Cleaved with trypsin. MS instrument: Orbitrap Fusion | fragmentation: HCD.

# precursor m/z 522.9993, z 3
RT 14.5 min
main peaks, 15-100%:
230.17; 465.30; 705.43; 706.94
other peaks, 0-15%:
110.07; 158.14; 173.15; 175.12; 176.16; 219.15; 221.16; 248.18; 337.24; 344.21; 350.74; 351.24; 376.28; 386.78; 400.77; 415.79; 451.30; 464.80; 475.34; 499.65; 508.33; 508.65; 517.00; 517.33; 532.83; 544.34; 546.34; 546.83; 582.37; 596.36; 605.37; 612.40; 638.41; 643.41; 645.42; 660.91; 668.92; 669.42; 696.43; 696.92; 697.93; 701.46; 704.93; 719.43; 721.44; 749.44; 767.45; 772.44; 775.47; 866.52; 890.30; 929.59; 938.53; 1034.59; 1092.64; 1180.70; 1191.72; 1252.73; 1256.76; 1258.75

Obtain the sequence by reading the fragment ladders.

The precursor at m/z 522.9993, charge 3+, has a neutral mass of 1565.976 Da.

We read the y series from the C-terminus, starting from water plus a proton (19.018):
y1 376.28: +357.26 = K(+229.16)
y2 475.34: +99.06 = V
y3 638.41: +163.07 = Y
y4 767.45: +129.04 = E
y5 866.52: +99.07 = V
The whole peptide (MH+) lies 700.46 above the last y ion, matching possibly K(+229.16) + N, after taking off the terminal +229.16

b ions in order from the N-terminus, measured from a proton (1.007):
b1 344.21: +343.20 = N with the terminal +229.16
b 929.59: +585.38 = a gap of unknown composition
b 1092.64: +163.05 = Y
b 1191.72: +99.08 = V
(MH+ - H2O) less the final b ion: 357.25 = K(+229.16)

Given the precursor mass, the b ion at 344.21 and the y ion at 866.52 break bonds that are 357.26 apart: K(+229.16)

For the matched peptide, [+229.1629]-NK[+229.1629]VEYVK[+229.1629], the calculated mass is 1565.975 Da.

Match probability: 0.99
Matched peaks:
230.17	whole tag
344.21	b1+
351.24	b2++
376.28	y1+
400.77	b3++
465.30	b4++
475.34	y2+
517.00	p-H2O+++
517.33	p-NH3+++
546.83	b5++
596.36	b6++
612.40	y6++
638.41	y3+
749.44	y4-H2O+
767.45	y4+
866.52	y5+
929.59	b4+
1092.64	b5+
1191.72	b6+